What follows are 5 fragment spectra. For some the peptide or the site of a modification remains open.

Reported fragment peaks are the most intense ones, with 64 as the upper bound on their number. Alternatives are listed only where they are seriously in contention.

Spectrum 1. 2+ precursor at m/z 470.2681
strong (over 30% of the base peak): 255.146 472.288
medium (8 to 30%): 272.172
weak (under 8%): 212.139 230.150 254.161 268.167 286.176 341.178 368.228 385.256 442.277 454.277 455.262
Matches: {"EIPAGSLPR": "possible, 45%", "none of these": "possible, 55%"}
Peak identities:
y4	472.288
y2-NH3	255.146
y2	272.172
y3	385.256
y4-NH3	455.262
y4-H2O	454.277
y3-NH3	368.228
y2-H2O	254.161

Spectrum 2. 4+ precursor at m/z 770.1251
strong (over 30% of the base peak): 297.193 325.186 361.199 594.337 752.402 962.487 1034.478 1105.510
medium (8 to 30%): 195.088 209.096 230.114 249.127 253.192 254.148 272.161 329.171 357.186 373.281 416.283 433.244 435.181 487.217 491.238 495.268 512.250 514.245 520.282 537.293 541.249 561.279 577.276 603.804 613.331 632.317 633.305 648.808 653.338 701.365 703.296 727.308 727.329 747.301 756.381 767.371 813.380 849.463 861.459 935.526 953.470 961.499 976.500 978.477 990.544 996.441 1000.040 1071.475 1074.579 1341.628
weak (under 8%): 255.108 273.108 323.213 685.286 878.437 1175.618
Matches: {"ALSAPIFHVN(deam)GDDVEAVVHAC(cam)ELAAEWR": "probable, 90%"}
Peak identities:
y2	361.199
b4-H2O	325.186
y8	1034.478
y9	1105.510
y5	632.317
b3	272.161
y13²⁺	756.381
b3-H2O	254.148
y19²⁺	1071.475
y11	1341.628
y4	561.279
b19-NH3²⁺	978.477

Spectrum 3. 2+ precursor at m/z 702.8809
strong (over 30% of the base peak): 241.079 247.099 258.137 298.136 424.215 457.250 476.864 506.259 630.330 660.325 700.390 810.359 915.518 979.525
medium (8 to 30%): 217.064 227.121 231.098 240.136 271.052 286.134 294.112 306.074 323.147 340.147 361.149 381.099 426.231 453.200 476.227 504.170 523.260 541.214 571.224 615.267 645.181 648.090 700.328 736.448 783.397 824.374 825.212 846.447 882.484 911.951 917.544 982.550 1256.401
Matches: {"PAEKPM(ox)IVVNYK": "possible, 60%", "none of these": "possible, 40%"}
Peak identities:
y8	979.525
b3	298.136
b5-NH3	506.259
y3	424.215
y8-CH4SO	915.518
b4	426.231
b7	783.397
b8	882.484

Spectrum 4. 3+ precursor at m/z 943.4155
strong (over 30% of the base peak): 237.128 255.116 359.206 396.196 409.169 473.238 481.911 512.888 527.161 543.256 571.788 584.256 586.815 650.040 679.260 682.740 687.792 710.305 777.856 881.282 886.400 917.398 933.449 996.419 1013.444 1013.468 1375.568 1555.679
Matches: {"QPAESAPSSGTPSQGATANDGNNTN(deam)GGPSR": "possible, 40%", "QPAESAPSSGTPSQGATANDGN(deam)NTNGGPSR": "unlikely, 5%", "QPAESAPSSGTPSQGATANDGNN(deam)TNGGPSR": "unlikely, 5%", "none of these": "possible, 50%"}
Peak identities (first sequence):
b11	1013.444
y3	359.206
y9	917.398
b4-NH3	409.169
b11-NH3	996.419
y14	1375.568
b6	584.256
y5	473.238
y5²⁺	237.128

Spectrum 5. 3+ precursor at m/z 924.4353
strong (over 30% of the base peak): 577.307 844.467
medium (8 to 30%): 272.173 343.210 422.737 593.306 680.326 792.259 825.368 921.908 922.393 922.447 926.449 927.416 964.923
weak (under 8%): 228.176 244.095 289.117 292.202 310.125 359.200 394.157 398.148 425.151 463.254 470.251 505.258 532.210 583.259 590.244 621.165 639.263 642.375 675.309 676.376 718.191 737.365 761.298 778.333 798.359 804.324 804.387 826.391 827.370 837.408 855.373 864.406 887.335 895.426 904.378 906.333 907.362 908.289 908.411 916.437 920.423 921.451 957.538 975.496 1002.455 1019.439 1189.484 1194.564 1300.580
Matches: {"HAPSSISSTGSNSSN(deam)GNNNLPAVSFAPR": "possible, 50%", "HAPSSISSTGSNSSNGNNN(deam)LPAVSFAPR": "unlikely, 15%", "HAPSSISSTGSNSSNGN(deam)NNLPAVSFAPR": "unlikely, 10%", "HAPSSISSTGSNSSNGNN(deam)NLPAVSFAPR": "unlikely, 10%", "none of these": "unlikely, 15%"}
Peak identities (first sequence):
y8	844.467
y5	577.307
y8²⁺	422.737
y3	343.210
y2	272.173
b6	593.306
b7	680.326
b14	1300.580
int. SNS	289.117
y6	676.376
y9	957.538

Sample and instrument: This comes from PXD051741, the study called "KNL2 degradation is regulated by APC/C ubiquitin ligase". Organism(s): Arabidopsis thaliana. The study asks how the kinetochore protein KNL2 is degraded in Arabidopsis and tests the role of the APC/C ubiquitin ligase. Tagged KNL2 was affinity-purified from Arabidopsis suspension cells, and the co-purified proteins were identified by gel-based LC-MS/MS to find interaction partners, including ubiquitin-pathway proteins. Protein digestion was performed with trypsin. Spectra from maXis.